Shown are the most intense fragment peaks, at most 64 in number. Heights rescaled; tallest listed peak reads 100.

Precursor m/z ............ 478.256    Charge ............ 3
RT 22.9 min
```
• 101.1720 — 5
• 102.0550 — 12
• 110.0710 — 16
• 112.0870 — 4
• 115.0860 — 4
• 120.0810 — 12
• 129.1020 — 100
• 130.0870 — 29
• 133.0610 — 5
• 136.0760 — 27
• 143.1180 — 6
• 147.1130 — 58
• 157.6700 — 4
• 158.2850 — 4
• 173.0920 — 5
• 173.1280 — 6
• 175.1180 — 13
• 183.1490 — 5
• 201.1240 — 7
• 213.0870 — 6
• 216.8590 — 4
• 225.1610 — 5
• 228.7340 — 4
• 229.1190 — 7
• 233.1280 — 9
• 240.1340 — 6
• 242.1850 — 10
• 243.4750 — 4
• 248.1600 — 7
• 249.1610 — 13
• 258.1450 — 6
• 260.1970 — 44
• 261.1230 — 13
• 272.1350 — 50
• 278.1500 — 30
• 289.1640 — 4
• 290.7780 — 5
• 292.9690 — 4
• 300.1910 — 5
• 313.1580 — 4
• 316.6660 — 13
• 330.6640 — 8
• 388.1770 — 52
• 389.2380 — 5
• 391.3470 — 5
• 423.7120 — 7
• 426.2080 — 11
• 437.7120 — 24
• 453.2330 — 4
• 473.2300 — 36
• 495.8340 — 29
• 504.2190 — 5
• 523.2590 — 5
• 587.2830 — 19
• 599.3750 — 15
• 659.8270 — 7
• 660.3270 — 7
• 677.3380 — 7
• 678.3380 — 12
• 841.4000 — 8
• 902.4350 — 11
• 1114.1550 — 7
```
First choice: RDPGPHDVAIDIK (confidence 99%)
Formula: C62H101N19O20
Explained intensity: 58%
Bonds covered: 9 of 12
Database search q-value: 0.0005
Source protein: NADP-dependent alcohol dehydrogenase C (adhC, P9WQC5)
Location: 24-36
Species: Mycobacterium tuberculosis
Measured neutral mass: 1431.746 Da
Stretches of unproven order: R1-D2, P3-G4, I10-D11
Fragment ions: immonium H 110.0710; immonium R-NH3 112.0870; y1-H2O 129.1020; y1-NH3 130.0870; y1 147.1130; ID-CO internal 201.1240; DP internal 213.0870; ID internal 229.1190; y2-H2O 242.1850; y2 260.1970; b2 272.1350; b6^2 330.6640; b7^2 388.1770; b4 426.2080; b8^2 437.7120; b9^2 473.2300; PGPHD internal 504.2190; b5 523.2590; b11^2 587.2830; b6 660.3270

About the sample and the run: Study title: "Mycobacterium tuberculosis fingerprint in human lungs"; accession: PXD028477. Species listed for the study: Homo sapiens and Mycobacterium tuberculosis H37Rv. Conditions of this sample: material: exhaled breath condensate; extract: total protein, trypsin digest. Enzymatic digestion was performed using trypsin. Acquired on Q Exactive HF-X.